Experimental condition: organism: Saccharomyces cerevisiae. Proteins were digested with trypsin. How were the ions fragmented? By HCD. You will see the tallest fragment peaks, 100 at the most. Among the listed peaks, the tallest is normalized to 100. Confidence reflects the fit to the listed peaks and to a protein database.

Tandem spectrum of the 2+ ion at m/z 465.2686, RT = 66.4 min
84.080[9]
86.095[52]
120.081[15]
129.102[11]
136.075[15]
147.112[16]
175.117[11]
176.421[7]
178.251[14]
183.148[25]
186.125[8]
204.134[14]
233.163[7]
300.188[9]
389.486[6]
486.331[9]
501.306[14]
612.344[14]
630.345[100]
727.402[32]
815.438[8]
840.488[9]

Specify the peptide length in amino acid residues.
Number of residues: 9.

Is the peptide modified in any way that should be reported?
No, none to report.

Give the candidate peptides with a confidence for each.
KGTTLEPIA, 99%

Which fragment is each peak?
[(84.08, "immonium K-NH3"), (86.10, "immonium L/I"), (186.13, "b2"), (300.19, "y3"), (501.31, "b5"), (612.34, "b6-H2O"), (630.35, "b6"), (727.40, "b7"), (840.49, "b8")]